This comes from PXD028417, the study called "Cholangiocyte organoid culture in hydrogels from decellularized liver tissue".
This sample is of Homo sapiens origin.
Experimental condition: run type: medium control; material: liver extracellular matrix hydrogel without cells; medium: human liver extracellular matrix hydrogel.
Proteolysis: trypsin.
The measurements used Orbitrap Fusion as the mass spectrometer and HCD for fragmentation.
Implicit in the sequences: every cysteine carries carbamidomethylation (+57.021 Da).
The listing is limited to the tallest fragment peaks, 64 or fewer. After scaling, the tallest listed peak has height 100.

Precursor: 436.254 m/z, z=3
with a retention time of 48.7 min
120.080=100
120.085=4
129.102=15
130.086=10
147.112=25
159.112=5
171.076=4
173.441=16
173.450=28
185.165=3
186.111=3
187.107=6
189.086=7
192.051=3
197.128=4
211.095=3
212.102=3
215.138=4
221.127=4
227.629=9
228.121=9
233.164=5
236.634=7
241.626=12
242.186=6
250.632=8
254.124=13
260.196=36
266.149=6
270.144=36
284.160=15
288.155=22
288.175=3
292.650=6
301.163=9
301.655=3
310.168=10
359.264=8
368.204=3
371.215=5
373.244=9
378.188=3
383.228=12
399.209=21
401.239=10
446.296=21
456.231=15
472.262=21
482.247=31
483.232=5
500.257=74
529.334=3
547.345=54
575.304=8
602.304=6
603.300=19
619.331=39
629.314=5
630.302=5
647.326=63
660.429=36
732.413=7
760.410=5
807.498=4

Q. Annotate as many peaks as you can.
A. y(1) at 147.112, y(2) at 260.196, y(3) at 359.264, y(4) at 446.296, y(5) at 547.345, y(6) at 660.429, y(7) at 807.498, b(3) at 399.209, b(4) at 500.257, b(4)²⁺ at 250.632, b(5) at 647.326, b(6) at 760.410, y(1)-H2O at 129.102, y(1)-NH3 at 130.086, y(2)-H2O at 242.186, y(4)-NH3²⁺ at 215.138, y(5)-H2O at 529.334, b(2)-NH3 at 254.124, b(4)-H2O at 482.247, b(4)-NH3 at 483.232, b(4)-H2O²⁺ at 241.626, b(5)-H2O at 629.314, b(5)-NH3 at 630.302, a(3) at 371.215, a(4) at 472.262, a(5) at 619.331, a(6) at 732.413, internal-SV-CO at 159.112, internal-TS-H2O at 171.076, internal-SV at 187.107, internal-TS at 189.086, internal-TSV-H2O at 270.144, internal-TSV at 288.155, internal-ITSV at 401.239, immonium F at 120.080

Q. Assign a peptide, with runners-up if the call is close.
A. NRQTFITSVIK [99%]